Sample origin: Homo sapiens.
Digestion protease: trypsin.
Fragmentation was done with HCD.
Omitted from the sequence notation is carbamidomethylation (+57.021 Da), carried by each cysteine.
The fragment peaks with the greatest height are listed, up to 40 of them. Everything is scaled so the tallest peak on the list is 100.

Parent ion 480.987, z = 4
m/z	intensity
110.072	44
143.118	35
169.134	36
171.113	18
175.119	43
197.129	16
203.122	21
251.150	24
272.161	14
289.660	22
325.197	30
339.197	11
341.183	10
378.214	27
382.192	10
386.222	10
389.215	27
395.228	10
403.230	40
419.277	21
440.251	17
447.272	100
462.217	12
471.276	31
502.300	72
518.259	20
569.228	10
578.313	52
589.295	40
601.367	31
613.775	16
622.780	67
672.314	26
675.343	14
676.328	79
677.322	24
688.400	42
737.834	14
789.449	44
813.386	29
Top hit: PVLHMVSSEQHSADLN(+0.98)R (99%)
PTMs: deamidation on N16
Calculated mass: 1919.9160 Da
Intensity explained: 60%
Bonds covered: 10 of 16
Source protein: Tyrosine-protein phosphatase non-receptor type 12 (PTPN12, Q05209)
Position in protein: 391-407
Peak annotations: 175.119 -> y1; 403.230 -> y3; 518.259 -> y4; 589.295 -> y5; 676.328 -> y6; 813.386 -> y7; 622.780 -> y11++; 672.314 -> y12++; 737.834 -> y13++; 197.129 -> b2; 447.272 -> b4; 578.313 -> b5; 289.660 -> b5++; 339.197 -> b6++; 462.217 -> y8-H2O++; 613.775 -> y11-H2O++; 169.134 -> a2; 419.277 -> a4; 251.150 -> LH internal; 382.192 -> LHM internal; 110.072 -> imm H